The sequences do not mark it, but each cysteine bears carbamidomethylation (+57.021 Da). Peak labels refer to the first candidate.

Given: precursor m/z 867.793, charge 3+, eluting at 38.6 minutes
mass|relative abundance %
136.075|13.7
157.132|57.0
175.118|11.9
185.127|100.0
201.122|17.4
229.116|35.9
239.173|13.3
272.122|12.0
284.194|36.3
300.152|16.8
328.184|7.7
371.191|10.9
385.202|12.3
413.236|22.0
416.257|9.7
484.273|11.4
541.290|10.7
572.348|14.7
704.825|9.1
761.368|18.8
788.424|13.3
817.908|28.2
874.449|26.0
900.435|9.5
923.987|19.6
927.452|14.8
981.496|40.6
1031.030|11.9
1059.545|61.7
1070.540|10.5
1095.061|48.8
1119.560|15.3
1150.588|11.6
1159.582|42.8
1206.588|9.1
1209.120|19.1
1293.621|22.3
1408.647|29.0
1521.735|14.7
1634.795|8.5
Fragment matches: {"y1 +R": 175.12, "y3 +LQ": 416.26, "y5 +GV": 572.35, "y7 +SE": 788.42, "y10 +HGH": 1119.56, "y11 +S": 1206.59, "y12 +S": 1293.62, "y13 +D": 1408.65, "y13^2": 704.83, "y14 +I": 1521.74, "y14^2": 761.37, "y15 +L": 1634.80, "y15^2": 817.91, "y16^2 +L": 874.45, "y17^2 +V": 923.99, "y18^2 +D": 981.50, "y19^2 +V": 1031.03, "y20^2 +G": 1059.55, "y21^2 +A": 1095.06, "y22^2 +E": 1159.58, "y23^2 +V": 1209.12, "b2 +AL": 185.13, "b3 +V": 284.19, "b4 +E": 413.24, "b5 +A": 484.27, "b6 +G": 541.29, "y22-H2O^2": 1150.59, "a2": 157.13, "int VE-CO": 201.12, "int VE": 229.12, "int GVD": 272.12, "int VEA": 300.15, "int DVL": 328.18, "int GVDV": 371.19}
Assignment: ALVEAGVDVLLIDSSHGHSEGVLQR
Reliability: very high, 99%
Modified residues: none | Formula: C112H185N33O38 | Bond coverage: 18 of 24 | Taxon: Vibrio cholerae | Residues the ladder does not order: A1-L2, H16-H18, S19-E20, G21-V22, L23-Q24

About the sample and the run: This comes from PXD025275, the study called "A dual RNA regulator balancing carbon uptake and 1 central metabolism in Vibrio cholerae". Sample source (organism): Vibrio cholerae O1 biovar El Tor str. N16961. Recorded for this sample: material: cell lysate immunoprecipitate; genotype: wild type with empty vector control; treatment: anti-FLAG pull-down; medium: LB; time: mid-log phase. The protease here was trypsin. Spectra from Q Exactive Plus, fragmentation method HCD.